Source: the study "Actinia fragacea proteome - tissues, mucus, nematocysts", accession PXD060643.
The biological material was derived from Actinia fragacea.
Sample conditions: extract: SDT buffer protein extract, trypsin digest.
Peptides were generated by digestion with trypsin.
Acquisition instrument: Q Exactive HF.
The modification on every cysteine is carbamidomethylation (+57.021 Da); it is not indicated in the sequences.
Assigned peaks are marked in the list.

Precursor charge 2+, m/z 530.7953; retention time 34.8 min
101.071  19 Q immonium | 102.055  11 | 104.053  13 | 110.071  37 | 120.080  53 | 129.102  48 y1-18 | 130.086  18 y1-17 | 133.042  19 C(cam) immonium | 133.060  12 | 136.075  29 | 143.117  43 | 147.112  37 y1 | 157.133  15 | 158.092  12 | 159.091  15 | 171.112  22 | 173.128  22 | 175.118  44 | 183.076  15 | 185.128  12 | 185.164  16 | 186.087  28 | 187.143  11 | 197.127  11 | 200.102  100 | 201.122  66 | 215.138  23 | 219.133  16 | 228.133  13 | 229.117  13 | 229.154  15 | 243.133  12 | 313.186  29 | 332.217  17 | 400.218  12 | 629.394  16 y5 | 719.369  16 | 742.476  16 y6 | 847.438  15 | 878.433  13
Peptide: ASCIQQLIK - 90%
Modifications: only the fixed ones; Mass error: +1.3 ppm; Share of listed intensity explained: 18%; Bonds covered: 3 of 8; Protein match: AP-3 complex subunit delta (LOC116301682, A0A6P8IID1); Residues: 553-561; Observed mass: 1059.576 Da; Residues whose order the peaks leave open: A1-C3, Q5-I8